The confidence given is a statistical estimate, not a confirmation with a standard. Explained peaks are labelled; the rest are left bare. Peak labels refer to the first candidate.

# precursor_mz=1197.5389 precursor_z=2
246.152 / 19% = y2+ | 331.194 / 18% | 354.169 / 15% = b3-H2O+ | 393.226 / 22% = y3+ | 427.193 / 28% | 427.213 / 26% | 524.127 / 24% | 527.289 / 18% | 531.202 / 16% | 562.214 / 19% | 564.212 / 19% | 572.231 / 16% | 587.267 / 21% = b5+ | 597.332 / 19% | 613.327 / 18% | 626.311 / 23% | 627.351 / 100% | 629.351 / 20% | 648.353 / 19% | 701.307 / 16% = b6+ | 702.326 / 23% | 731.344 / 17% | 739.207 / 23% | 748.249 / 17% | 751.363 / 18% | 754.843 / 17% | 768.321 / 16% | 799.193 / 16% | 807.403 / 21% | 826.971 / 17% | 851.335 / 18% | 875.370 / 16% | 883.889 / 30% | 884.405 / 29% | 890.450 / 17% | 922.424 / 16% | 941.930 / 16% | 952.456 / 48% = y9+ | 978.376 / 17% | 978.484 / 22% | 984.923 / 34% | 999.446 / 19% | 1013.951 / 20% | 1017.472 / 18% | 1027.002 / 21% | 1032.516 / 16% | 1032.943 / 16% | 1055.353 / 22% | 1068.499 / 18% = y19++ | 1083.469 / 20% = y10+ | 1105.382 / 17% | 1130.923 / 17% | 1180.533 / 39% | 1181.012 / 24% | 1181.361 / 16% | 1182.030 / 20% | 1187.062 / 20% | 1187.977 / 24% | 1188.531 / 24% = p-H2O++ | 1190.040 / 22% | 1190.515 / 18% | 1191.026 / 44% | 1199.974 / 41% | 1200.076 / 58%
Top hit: EELTNNNYGYLMEGGNTTFAR
Confidence: 90%
Chemical formula: C102H152N28O37S | Error: +1.6 ppm | Explained intensity: 14% | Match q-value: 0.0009 | Stretches of unproven order: L3-N5, N7-L11, E13-T18, A20-R21

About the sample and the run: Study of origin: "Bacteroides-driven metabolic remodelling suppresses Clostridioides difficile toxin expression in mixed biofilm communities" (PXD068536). The sample originates from Phocaeicola dorei CL02T00C15. Recorded for this sample: strain: CL02T00C15; medium: SAB+ broth. The digesting enzyme was trypsin. Acquisition instrument: timsTOF Pro.